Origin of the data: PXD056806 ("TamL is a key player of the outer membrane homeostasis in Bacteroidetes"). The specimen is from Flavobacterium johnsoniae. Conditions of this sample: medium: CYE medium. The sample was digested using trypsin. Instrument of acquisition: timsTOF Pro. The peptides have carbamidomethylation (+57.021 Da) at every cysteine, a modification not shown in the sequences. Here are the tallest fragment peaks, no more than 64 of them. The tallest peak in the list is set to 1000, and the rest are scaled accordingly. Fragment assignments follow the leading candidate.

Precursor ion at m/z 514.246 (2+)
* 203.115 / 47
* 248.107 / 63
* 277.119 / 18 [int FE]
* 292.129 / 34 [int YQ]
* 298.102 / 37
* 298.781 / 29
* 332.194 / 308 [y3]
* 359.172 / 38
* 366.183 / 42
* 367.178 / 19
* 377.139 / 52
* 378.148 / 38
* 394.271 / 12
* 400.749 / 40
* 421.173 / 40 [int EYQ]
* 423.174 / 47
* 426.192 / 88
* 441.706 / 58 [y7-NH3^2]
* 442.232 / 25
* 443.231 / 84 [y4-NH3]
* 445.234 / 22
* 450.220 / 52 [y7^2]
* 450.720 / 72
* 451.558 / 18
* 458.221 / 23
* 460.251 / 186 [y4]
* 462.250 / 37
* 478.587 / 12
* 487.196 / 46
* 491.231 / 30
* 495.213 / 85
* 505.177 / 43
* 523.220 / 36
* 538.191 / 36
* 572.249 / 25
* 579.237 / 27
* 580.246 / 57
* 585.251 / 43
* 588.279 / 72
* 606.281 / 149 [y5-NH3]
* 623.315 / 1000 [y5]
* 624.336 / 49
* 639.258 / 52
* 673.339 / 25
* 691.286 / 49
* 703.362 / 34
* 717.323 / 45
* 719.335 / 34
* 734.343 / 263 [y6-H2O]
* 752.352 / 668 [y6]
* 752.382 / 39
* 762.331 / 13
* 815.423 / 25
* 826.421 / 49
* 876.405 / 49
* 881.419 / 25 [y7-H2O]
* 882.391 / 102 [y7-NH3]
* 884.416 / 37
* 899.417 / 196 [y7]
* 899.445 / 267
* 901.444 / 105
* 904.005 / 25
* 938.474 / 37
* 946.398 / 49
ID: GAFEYQGQK
Posterior probability: 0.99
Elemental formula: C46H66N12O15 | Bonds covered: 5 of 8 | Protein match: L-glutamate gamma-semialdehyde dehydrogenase (SAMN05444388_101152, A0A1M5FX64)